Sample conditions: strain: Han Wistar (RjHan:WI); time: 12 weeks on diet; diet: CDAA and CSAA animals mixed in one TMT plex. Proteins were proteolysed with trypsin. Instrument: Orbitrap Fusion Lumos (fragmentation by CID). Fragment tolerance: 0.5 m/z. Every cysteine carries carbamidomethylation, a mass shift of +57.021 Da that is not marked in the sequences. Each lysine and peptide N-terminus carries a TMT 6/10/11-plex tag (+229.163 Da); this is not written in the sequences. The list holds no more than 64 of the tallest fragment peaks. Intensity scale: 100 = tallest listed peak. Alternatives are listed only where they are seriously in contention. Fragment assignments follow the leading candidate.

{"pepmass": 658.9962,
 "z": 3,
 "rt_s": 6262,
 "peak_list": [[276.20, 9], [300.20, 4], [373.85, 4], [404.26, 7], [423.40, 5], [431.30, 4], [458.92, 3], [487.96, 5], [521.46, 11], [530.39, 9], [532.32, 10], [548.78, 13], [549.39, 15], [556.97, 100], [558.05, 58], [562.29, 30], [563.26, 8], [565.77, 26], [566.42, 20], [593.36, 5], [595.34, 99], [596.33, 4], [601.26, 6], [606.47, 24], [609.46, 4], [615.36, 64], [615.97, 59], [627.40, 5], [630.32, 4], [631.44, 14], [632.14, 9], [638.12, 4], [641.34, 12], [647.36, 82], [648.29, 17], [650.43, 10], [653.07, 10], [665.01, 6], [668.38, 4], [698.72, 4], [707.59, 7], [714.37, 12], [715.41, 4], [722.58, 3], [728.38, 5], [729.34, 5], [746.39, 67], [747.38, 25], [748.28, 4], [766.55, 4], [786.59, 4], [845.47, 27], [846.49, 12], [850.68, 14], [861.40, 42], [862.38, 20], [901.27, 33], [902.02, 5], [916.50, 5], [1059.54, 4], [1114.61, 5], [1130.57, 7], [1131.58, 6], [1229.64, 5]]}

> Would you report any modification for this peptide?
Yes, oxidation on M1.

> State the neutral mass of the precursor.
The neutral mass is 1973.967 Da, from (m/z − 1.00728) × 3.

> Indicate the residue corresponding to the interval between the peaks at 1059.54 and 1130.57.
The spacing of 71.03 matches alanine (A), whose residue mass is 71.04.

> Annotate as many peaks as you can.
y2 +TR	276.20
y3 +Q	404.26
y4 +Q	532.32
y5 +D	647.36
y7 +VV	845.47
y7++	423.40
y8 +A	916.50
y8++	458.92
y10 +PT	1114.61
y13++ +PSD	707.59
b3 +M(ox)GQ	562.29
b6 +PSD	861.40
b8 +PT	1059.54
b8++	530.39
b9 +A	1130.57
b9++	565.77
b11++ +VV	665.01
b12++ +D	722.58
b13++ +Q	786.59
b14++ +Q	850.68
b15++ +T	901.27
y5-NH3	630.32
y10-H2O++	548.78
b4-H2O	641.34
b8-H2O++	521.46
b9-H2O++	556.97
a4	631.44
b10-H2O++ or y11-H2O++	606.47
y11++ or b10++	615.36
y6 or b5	746.39
prec-H2O+++	653.07
b3 13C	563.26
y5 13C	648.29
y7 13C	846.49
b6 13C	862.38
b9 13C	1131.58

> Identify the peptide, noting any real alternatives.
M(ox)GQPSDPTAVVDQQTR - 99%

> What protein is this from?
Choline dehydrogenase, mitochondrial (Chdh, Q6UPE0), residues 523 to 538; number of other genes with the same peptide: 1.

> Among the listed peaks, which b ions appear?
b3, b6, b8, b9, b11, b12, b13, b14 and b15.

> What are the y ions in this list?
y2, y3, y4, y5, y7, y8, y10 and y13.